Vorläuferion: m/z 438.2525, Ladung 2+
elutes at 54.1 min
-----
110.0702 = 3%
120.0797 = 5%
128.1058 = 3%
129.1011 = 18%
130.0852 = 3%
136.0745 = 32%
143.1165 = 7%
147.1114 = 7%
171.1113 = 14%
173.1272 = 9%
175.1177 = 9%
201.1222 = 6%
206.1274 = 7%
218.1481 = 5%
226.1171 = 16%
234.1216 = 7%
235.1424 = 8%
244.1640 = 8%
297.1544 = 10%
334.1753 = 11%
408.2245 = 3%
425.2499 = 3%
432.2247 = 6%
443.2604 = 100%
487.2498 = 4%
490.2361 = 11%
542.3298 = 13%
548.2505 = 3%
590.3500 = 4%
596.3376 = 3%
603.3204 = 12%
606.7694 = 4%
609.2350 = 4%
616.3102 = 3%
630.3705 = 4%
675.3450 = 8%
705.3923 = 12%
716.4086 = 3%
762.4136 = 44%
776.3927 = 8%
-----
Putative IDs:
1. IGYVPQAK (confidence 99%)
Formula: C41H66N10O11
Calculated mass: 874.4913 Da
Error: -0.9 ppm
Share of listed intensity explained: 68%
Cleavages seen: 6 of 7
Observed mass: 874.490 Da
Peak annotations: y1-H2O at 129.1011, y1-NH3 at 130.0852, imm. Y at 136.0745, a2 at 143.1165, y1 at 147.1114, b2 at 171.1113, y2-NH3 at 201.1222, y2 at 218.1481, int PQ at 226.1171, int PQA at 297.1544, b3 at 334.1753, y4-H2O at 425.2499, y4 at 443.2604, y5 at 542.3298, y6 at 705.3923, y7 at 762.4136

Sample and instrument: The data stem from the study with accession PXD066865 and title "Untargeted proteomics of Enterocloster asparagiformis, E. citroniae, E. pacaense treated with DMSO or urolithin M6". The sample: material: cell lysate; treatment: vehicle (DMSO); time: 4 h. Cleavage enzyme: trypsin. Acquired on Orbitrap Fusion.